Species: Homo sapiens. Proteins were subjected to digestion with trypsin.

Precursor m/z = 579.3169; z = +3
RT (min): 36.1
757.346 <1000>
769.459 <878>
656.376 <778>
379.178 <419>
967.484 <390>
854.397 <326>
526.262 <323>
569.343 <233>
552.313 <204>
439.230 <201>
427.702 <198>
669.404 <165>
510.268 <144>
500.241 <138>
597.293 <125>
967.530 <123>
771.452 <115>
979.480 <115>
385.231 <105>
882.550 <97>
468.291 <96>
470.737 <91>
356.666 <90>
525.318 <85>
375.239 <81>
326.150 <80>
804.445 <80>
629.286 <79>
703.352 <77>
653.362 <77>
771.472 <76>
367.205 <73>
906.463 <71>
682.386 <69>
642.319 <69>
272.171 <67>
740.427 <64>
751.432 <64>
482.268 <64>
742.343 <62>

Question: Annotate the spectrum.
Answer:
b(6) 2+: 379.178
y(7) 2+: 385.231
b(7) 2+: 427.702
internal-ISTH: 439.230
y(4): 468.291
b(4)-NH3: 510.268
y(5)-NH3: 552.313
y(5): 569.343
b(5): 642.319
y(6): 656.376
b(12) 2+: 703.352
y(7)-H2O: 751.432
b(6): 757.346
y(7): 769.459
y(14) 2+: 804.445
b(7): 854.397
y(8): 882.550
b(8): 967.484

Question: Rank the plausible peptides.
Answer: [Carbamidomethyl]-AELRDDPIISTHLAK (prob. 0.85)

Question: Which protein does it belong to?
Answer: 26S proteasome non-ATPase regulatory subunit 11 (PSMD11, O00231), residues 311 to 325.

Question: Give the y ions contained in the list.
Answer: y4, y5, y6, y7, y8 and y14.

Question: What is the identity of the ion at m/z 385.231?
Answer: For m/z 385.231, the assignment is y(7) 2+: the last 7 residues (ISTHLAK), charge 2+.